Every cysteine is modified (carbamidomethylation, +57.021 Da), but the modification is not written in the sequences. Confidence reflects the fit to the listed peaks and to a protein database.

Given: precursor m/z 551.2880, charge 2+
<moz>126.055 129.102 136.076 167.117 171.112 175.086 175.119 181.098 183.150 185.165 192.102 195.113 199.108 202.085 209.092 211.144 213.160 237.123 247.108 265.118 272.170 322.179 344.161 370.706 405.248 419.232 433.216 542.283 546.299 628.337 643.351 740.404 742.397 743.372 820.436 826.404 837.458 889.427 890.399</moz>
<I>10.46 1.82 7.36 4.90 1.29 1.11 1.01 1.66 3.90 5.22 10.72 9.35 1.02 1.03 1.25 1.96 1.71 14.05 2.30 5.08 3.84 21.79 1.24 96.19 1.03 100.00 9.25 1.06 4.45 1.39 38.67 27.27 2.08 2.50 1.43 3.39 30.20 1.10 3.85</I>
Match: YTPPPIGGSGR (confidence 0.99)
Mass error: -0.0 ppm
Backbone bonds with an ion: 6 of 10
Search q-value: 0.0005
Source protein: Fibrinogen beta chain (fgb, A0A8C4DSN1)
Residues: 61-71
Taxon: Dicentrarchus labrax
Precursor neutral mass: 1100.561 Da
Fragment assignments: 419.232 is y(9)^2+; 370.706 is y(8)^2+; 643.351 is y(7); 837.458 is y(9); 740.404 is y(8); 322.179 is y(7)^2+; 237.123 is a(2); 195.113 is int PP; 433.216 is y(5); 136.076 is immonium Y; 265.118 is b(2); 167.117 is int PP-CO; 546.299 is y(6); 183.150 is int PI-CO; 247.108 is b(2)-H2O; 211.144 is int PI; 181.098 is int TP-H2O; 820.436 is y(9)-NH3; 171.112 is int IG; 344.161 is b(3)-H2O; 542.283 is prec-H2O^2+; 405.248 is int PPPI; 199.108 is int TP; 175.119 is y(1)

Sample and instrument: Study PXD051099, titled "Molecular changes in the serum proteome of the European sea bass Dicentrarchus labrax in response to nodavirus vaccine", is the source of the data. The sample is from Dicentrarchus labrax. Recorded for this sample: material: blood serum. Protein cleavage by trypsin. For these measurements the instrument was Orbitrap Exploris 480.